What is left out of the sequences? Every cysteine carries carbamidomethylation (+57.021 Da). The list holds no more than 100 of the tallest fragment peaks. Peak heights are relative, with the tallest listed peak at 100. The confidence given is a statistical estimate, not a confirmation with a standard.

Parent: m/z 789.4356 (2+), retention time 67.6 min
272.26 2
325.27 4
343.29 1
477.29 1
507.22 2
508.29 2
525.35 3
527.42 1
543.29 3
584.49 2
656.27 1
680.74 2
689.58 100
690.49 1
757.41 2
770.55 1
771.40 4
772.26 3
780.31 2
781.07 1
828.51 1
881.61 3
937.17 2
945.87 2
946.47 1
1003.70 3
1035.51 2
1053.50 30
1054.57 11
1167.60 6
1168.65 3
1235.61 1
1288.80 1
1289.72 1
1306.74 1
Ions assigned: {"y3-H2O": 325.27, "b5": 525.35, "y5": 543.29, "y13++": 689.58, "y7": 757.41, "parent-H2O++": 780.31, "y10": 1053.50, "y10 M+1": 1054.57, "y11": 1167.60, "y11 M+1": 1168.65, "b13": 1306.74}
Peptide: SLPLNPQATIEAAPR - near certain, 99%
Formula: C69H116N20O22
Calculated monoisotopic mass: 1576.8573 Da
Error: -0.4 ppm
Explained intensity: 80%
Protein match: Glycerol-3-phosphate dehydrogenase (glpA, A5JJM3)
Taxon: Borreliella burgdorferi
Order not fixed by the main ion series: S1-L2, P3-L4, P6-A8, T9-I10, E11-A13, P14-R15

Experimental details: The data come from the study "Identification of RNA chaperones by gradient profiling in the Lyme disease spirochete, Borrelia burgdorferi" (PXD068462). This sample is of Borreliella burgdorferi origin. Recorded for this sample: run type: fraction series; strain: B31-5A4; material: cell lysate; medium: BSK-II medium; extract: glycerol gradient 10-40% fraction; fraction: fraction 5. The digesting enzyme was trypsin. MS/MS on LTQ Orbitrap Velos, fragmentation by CID. Low-resolution MS/MS; allow 0.5 m/z on fragment masses.